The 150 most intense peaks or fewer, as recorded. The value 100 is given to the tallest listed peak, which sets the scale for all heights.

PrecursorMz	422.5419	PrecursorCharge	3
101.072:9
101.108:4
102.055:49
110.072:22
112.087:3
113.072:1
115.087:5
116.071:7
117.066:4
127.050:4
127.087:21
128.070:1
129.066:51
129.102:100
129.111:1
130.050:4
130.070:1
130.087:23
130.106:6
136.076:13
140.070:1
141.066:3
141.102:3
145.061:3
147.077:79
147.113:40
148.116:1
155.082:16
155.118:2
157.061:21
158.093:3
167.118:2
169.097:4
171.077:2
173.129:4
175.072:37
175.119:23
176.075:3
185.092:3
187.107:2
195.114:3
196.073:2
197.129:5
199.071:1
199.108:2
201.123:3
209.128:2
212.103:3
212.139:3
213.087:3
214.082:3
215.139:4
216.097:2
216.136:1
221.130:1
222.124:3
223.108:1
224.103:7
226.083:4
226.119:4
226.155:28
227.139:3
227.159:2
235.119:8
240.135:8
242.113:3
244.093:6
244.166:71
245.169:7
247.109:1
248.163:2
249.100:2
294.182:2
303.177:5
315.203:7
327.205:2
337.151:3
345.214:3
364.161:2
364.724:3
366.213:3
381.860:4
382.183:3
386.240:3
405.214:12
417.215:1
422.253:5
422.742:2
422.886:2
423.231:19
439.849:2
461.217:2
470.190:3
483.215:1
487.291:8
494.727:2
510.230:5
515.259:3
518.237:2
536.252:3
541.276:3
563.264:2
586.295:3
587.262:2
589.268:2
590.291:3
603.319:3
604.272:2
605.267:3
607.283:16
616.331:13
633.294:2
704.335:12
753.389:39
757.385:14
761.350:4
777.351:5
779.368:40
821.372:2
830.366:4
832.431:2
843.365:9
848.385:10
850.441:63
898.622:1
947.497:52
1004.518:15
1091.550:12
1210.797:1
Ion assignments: 101.11 immonium K; 102.06 immonium E; 110.07 immonium H; 117.07 SG-CO internal; 127.05 SG-H2O internal; 127.09 GP-CO internal; 129.10 y1-H2O; 130.09 y1-NH3; 141.10 AP-CO internal; 145.06 SG internal; 147.08 a2; 147.11 y1; 148.12 y1 iso1; 155.08 GP internal; 157.06 b2-H2O; 167.12 PP-CO internal; 169.10 AP internal; 175.07 b2; 176.08 b2 iso1; 195.11 PP internal; 224.10 SGP-H2O internal; 226.16 y2-H2O; 227.14 y2-NH3; 227.16 y2-H2O iso1; 235.12 PH internal; 240.14 AAP internal; 242.11 SGP internal; 244.09 b3-H2O; 244.17 y2; 245.17 y2 iso1; 315.20 y3; 364.16 PHE internal; 386.24 y4; 417.22 y8-NH3²⁺; 461.22 PPHE internal; 487.29 y5; 607.28 PHETAA internal; 616.33 y6; 753.39 y7; 832.43 y8-H2O; 850.44 y8; 947.50 y9; 1004.52 y10; 1091.55 y11
Assignment: SSSGPPHETAAPK
Chance of being right: 0.99
Mods: none
From protein: Nuclear receptor corepressor 2 (NCOR2, Q9Y618)
Taxon: Homo sapiens
Neutral mass: 1264.604 Da
Residues whose order the peaks leave open: none

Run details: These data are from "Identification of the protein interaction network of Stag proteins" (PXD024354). Species of origin: Homo sapiens. Conditions of this sample: strain: HCT116 RAD21-mAID-mClover OsTIR1; material: chromatin-bound protein immunoprecipitate. The digest was prepared with trypsin. Mass spectrometer used: Q Exactive. Fragment peaks have been charge-reduced to 1+ wherever their charge could be determined.